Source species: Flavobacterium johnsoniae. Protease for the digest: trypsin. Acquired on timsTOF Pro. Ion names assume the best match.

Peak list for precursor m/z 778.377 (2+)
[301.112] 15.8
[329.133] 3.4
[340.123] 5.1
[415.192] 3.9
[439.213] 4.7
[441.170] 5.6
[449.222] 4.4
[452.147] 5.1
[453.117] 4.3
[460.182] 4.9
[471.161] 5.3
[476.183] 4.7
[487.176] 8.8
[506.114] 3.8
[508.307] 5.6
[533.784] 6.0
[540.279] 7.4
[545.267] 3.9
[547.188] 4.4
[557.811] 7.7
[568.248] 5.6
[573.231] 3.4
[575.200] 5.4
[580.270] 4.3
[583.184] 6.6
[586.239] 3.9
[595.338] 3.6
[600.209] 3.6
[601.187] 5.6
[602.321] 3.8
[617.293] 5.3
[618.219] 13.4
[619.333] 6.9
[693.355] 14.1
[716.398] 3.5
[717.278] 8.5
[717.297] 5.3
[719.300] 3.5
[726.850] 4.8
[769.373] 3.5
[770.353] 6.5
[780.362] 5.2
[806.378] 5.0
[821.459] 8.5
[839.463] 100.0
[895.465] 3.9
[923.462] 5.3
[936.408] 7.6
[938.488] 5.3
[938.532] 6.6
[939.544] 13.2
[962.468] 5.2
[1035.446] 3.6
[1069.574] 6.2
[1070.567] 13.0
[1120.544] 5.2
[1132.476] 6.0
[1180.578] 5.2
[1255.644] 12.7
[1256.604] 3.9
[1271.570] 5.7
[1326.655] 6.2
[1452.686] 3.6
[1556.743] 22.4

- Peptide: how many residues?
  Its length is 14 residues.

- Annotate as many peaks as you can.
  508.307	y4
595.338	y5
839.463	y7
938.532	y8
1069.574	y9
1255.644	y11
1326.655	y12
301.112	b3
487.176	b5
618.219	b6
717.278	b7
821.459	y7-H2O
340.123	b4-H2O
600.209	b6-H2O
601.187	b6-NH3
1132.476	b11-NH3
769.373	parent-H2O²⁺
580.270	internal-PFSTF
693.355	internal-PFSTFI

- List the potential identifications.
  - NDAGEMVPFSTFIK - high

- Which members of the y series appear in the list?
  y4, y5, y7, y8, y9, y11 and y12.

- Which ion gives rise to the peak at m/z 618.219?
  m/z 618.219 is assigned as b6, that is, the first 6 residues (NDAGEM), charge 1+.